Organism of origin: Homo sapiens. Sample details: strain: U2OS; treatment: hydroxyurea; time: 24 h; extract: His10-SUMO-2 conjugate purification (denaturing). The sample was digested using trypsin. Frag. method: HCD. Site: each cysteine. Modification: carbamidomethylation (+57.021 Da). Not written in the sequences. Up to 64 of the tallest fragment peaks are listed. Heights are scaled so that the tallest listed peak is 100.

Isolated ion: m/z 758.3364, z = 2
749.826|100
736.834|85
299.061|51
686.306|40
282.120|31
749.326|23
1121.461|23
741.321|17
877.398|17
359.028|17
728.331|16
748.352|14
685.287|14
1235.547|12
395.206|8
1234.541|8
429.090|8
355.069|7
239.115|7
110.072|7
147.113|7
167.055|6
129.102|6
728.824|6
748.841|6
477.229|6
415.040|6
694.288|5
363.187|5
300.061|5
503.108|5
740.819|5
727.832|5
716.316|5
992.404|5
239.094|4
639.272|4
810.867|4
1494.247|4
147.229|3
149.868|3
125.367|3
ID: [Carbamyl]-THLEDERDNSEK [99%]
Molecular formula: C59H94N20O27 | Precursor error: -1.0 ppm | Bond coverage: 8 of 11 | Source protein: RecQ-like DNA helicase BLM (BLM, P54132) | Organism: Homo sapiens | Neutral mass: 1514.658 Da
Interpreted peaks:
749.826|100 (parent-NH3^2)
736.834|85 (n/a)
299.061|51 (n/a)
686.306|40 (y(11)^2)
282.120|31 (b(2))
749.326|23 (parent-H2O^2)
1121.461|23 (y(9))
741.321|17 (n/a)
877.398|17 (y(7))
359.028|17 (n/a)
728.331|16 (n/a)
748.352|14 (y(6))
685.287|14 (b(11)^2)
1235.547|12 (y(10)+i)
395.206|8 (b(3))
1234.541|8 (y(10))
429.090|8 (n/a)
355.069|7 (n/a)
239.115|7 (n/a)
110.072|7 (immonium H)
147.113|7 (y(1))
167.055|6 (n/a)
129.102|6 (y(1)-H2O)
728.824|6 (n/a)
748.841|6 (n/a)
477.229|6 (y(4))
415.040|6 (n/a)
694.288|5 (n/a)
363.187|5 (y(3))
300.061|5 (n/a)
503.108|5 (n/a)
740.819|5 (n/a)
727.832|5 (n/a)
716.316|5 (n/a)
992.404|5 (n/a)
239.094|4 (n/a)
639.272|4 (b(5))
810.867|4 (n/a)
1494.247|4 (n/a)
147.229|3 (n/a)
149.868|3 (n/a)
125.367|3 (n/a)